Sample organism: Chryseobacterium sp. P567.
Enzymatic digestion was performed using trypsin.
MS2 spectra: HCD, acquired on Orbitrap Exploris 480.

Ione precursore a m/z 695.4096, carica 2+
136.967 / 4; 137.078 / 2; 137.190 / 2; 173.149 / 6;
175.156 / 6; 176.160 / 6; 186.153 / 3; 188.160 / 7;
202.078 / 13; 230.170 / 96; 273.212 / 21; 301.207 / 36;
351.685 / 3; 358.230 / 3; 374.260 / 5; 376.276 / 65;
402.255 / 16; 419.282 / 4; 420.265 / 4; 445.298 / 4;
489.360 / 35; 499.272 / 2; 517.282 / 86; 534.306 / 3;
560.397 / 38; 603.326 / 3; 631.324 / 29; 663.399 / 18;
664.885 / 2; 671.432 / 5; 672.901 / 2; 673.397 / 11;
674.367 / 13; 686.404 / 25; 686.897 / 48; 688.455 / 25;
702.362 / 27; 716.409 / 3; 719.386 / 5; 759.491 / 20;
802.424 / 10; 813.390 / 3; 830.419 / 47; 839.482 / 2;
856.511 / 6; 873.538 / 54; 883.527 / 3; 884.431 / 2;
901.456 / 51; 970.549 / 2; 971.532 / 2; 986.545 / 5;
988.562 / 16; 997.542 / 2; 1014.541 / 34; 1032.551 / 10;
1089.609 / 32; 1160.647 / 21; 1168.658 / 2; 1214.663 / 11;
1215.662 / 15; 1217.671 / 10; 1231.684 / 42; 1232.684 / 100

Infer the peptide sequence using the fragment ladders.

Charge 2+ and m/z 695.4096 put the neutral mass of the precursor at 1388.805 Da.

y ladder as read from the C-terminus, with water plus a proton (19.018) as the base:
y1 376.276: +357.258 = K(+229.16)
y2 489.360: +113.084 = L/I
y3 560.397: +71.037 = A
y4 688.455: +128.058 = Q
y5 759.491: +71.036 = A
y6 873.538: +114.047 = N
y7 988.562: +115.024 = D
y8 1089.609: +101.047 = T
Delta mass, final y ion to intact peptide (MH+): 300.20 = A with the terminal +229.16

b series, N-terminal end first, starting from the mass of a proton (1.007):
b1 301.207: +300.200 = A with the terminal +229.16
b2 402.255: +101.048 = T
b3 517.282: +115.027 = D
b4 631.324: +114.042 = N
b5 702.362: +71.038 = A
b6 830.419: +128.057 = Q
b7 901.456: +71.037 = A
b8 1014.541: +113.085 = L/I
End of the b ladder to MH+ - H2O: 357.26 = K(+229.16)

The sequence assigned to this spectrum is [+229.1629]-ATDNAQALK[+229.1629], and its computed mass is 1388.803 Da. Telling L from I takes more than these masses.

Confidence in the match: confident
What each peak is:
whole tag	230.170
a1	273.212
b1	301.207
a2	374.260
y1	376.276
b2	402.255
y2	489.360
b3-H2O	499.272
b3	517.282
y3	560.397
a4	603.326
b4	631.324
y4-NH3	671.432
a5	674.367
parent-H2O^2	686.404
parent-NH3^2	686.897
y4	688.455
b5	702.362
y5	759.491
a6	802.424
b6-NH3	813.390
b6	830.419
y6-NH3	856.511
y6	873.538
b7-NH3	884.431
b7	901.456
y7-H2O	970.549
y7-NH3	971.532
a8	986.545
y7	988.562
b8	1014.541
y8	1089.609